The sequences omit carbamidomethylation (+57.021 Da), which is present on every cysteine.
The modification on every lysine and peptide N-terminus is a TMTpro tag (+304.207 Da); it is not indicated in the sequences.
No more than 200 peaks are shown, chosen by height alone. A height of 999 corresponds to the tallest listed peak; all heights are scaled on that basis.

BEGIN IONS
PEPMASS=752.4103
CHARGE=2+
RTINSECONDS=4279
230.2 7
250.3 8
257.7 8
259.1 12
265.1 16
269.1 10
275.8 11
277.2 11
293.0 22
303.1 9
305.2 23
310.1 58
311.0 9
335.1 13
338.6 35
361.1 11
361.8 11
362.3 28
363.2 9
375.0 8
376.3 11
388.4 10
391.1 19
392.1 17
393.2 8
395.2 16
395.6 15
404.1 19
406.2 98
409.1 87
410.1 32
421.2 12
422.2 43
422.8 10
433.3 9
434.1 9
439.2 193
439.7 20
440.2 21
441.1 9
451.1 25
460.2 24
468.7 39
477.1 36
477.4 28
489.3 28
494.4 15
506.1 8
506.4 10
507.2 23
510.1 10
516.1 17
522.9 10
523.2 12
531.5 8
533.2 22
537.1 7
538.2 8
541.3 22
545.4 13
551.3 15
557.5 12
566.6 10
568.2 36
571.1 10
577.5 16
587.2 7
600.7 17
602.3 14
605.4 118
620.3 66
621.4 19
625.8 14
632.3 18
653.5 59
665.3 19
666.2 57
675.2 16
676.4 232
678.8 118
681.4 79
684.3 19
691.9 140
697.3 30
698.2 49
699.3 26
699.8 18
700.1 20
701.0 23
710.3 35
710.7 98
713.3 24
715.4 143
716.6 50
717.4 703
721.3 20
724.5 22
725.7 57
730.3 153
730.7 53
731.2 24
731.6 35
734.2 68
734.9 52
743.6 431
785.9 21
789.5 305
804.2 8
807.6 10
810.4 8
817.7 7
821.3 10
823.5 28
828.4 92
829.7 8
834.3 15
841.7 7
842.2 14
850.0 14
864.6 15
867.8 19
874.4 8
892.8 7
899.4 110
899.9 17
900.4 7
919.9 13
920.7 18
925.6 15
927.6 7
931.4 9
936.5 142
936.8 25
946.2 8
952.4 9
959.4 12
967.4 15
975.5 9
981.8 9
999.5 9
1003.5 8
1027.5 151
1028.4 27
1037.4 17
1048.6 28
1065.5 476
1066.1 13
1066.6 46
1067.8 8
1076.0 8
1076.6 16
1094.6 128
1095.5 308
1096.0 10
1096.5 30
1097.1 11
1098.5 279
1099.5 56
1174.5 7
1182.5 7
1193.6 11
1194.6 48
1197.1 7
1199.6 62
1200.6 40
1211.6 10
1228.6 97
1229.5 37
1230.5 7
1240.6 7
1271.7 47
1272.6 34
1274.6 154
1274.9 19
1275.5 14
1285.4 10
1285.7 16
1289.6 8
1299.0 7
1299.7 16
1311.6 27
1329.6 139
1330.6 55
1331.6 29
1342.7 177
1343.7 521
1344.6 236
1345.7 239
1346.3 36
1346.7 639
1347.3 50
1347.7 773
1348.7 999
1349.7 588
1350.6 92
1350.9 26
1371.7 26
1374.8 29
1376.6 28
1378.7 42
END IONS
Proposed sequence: TAQAIFEYTR
Est. probability: 99%
Modifications: only the fixed ones | Molecular formula: C62[13C]7H107N15[15N]2O20 | Mass error: +0.4 ppm | Intensity explained: 27% | Backbone bonds with an ion: 9 of 9 | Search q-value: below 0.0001 | Protein: Acetyl-coenzyme A synthetase (KY5_6513, A0A291QII7) | Organism: Streptomyces formicae | Order not fixed by the main ion series: none
Annotated peaks:
406.2  b1
422.2  y3-NH3
439.2  y3
568.2  y4
605.4  b3
676.4  b4
697.3  y5-H2O
715.4  y5
716.6  y5 M+1
743.6  precursor-H2O^2
789.5  b5
828.4  y6
899.4  y7
936.5  b6
1027.5  y8
1028.4  y8 M+1
1048.6  b7-NH3
1065.5  b7
1098.5  y9
1099.5  y9 M+1
1228.6  b8
1229.5  b8 M+1
1311.6  b9-H2O
1329.6  b9
1330.6  b9 M+1

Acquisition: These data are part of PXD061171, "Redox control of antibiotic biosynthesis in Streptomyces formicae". Organism(s): Streptomyces formicae. Sample conditions: material: whole-cell biomass; medium: SFM agar; time: 5 days growth. Proteins were digested with trypsin. Spectra from Orbitrap Eclipse, fragmentation method CID. Fragments were measured at unit resolution, so match them within 0.5 m/z.